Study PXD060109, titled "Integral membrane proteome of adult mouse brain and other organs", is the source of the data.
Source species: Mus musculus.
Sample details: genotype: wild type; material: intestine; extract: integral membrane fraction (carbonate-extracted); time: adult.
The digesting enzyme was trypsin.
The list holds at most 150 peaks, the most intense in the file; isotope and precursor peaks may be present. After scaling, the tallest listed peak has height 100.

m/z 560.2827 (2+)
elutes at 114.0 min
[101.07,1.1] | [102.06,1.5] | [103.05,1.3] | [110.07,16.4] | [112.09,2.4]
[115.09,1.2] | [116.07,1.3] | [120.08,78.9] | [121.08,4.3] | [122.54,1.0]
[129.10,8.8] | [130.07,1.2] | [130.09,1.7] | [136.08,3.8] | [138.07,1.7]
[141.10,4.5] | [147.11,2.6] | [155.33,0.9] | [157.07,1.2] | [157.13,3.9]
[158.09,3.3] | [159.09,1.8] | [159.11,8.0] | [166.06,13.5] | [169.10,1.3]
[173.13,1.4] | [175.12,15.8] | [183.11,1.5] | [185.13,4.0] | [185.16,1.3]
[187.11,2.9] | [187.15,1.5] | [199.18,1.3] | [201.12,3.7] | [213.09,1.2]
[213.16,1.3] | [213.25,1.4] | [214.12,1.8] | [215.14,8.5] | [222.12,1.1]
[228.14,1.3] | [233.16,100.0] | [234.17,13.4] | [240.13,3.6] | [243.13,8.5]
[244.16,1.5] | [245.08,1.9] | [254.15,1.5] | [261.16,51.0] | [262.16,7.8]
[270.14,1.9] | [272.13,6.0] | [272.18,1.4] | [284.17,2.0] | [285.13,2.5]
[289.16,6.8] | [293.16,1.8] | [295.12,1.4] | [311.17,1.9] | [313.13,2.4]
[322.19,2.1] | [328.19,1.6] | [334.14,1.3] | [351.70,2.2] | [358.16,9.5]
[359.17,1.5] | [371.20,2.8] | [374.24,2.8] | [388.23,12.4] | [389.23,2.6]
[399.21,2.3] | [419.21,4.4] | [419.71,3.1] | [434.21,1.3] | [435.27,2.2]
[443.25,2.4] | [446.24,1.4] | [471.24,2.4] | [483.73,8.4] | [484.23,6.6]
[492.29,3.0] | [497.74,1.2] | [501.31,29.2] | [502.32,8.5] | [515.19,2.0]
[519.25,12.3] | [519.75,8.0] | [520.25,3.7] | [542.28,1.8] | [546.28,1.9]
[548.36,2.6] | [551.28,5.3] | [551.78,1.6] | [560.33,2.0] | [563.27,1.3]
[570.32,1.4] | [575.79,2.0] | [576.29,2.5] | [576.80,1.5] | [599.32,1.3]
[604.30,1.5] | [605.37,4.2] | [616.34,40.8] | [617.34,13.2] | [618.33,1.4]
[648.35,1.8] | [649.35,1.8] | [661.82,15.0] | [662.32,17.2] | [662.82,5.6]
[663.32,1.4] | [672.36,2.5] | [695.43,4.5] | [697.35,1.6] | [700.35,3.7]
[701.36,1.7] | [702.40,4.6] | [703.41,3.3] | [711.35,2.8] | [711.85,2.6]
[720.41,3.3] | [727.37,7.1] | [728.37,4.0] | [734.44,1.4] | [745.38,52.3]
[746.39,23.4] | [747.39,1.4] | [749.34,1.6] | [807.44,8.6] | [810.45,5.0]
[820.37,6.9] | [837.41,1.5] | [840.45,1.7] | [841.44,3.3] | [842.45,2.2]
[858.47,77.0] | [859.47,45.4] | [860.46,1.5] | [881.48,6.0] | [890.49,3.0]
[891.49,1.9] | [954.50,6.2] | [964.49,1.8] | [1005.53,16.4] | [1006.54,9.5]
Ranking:
1. (+27.99)-HFSDIFLGR 75%
Measured neutral mass: 1118.551 Da
Peaks accounted for: imm. H at 110.07, imm. R-NH3 at 112.09, imm. F at 120.08, imm. F isotope at 121.08, a1 at 138.07, y1-NH3 at 158.09, b1 at 166.06, y1 at 175.12, a2 at 285.13, b2-H2O at 295.12, b2 at 313.13, y6-H2O++ at 351.70, int(IFL) at 374.24, y4 at 492.29, b4 at 515.19, precursor-H2O++ at 551.28, precursor-H2O++ isotope at 551.78, y5 at 605.37, y6 at 720.41, y7 at 807.44, y8 at 954.50